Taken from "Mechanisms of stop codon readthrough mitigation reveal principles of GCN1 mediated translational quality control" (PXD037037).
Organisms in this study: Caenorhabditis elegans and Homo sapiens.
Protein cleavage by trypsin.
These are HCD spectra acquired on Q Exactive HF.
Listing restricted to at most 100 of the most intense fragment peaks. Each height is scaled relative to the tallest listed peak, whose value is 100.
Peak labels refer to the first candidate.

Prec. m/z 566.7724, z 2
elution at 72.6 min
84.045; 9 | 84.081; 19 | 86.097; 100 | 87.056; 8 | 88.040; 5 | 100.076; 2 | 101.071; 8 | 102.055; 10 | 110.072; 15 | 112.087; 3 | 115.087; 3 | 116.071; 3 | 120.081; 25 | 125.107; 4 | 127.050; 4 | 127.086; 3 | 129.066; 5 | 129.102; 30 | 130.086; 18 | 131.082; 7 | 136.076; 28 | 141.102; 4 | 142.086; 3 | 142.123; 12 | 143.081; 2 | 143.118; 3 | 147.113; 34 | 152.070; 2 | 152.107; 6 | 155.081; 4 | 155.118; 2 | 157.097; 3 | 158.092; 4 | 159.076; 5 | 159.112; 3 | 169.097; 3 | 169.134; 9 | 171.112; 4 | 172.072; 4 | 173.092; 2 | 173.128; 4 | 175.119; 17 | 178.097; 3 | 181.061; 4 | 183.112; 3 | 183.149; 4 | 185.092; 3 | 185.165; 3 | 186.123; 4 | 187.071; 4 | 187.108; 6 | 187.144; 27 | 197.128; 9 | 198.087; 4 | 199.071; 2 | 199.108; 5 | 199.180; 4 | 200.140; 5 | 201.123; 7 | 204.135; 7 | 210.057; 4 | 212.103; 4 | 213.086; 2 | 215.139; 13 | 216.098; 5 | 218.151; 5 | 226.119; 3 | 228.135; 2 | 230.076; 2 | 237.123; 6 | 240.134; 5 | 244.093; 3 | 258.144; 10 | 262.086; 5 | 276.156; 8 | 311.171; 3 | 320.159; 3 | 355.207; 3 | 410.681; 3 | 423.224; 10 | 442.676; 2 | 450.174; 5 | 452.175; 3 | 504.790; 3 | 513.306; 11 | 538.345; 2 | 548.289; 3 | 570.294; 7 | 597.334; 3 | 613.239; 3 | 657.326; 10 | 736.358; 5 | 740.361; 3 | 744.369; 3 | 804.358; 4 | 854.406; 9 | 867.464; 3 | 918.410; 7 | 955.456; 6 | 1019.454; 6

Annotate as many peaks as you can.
{"147.11": "y1 +K", "276.16": "y2 +E", "423.22": "y3 +F", "570.29": "y4 +F", "657.33": "y5 +S", "804.36": "y6 +M[Oxidation]", "918.41": "y7 +N", "1019.45": "y8 +T", "215.14": "b2 +LT", "129.10": "y1-H2O", "130.09": "y1-NH3", "258.14": "y2-H2O", "320.16": "y5-H2O²⁺", "740.36": "y6-CH4SO", "854.41": "y7-CH4SO", "955.46": "y8-CH4SO", "197.13": "b2-H2O", "311.17": "b3-H2O", "187.14": "a2", "84.05": "E-H2O immonium", "84.08": "K-NH3 immonium", "86.10": "L/I immonium", "87.06": "N immonium", "102.06": "E immonium", "120.08": "F immonium"}

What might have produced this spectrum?
- LTNM[Oxidation]SFFEK (prob. 0.99)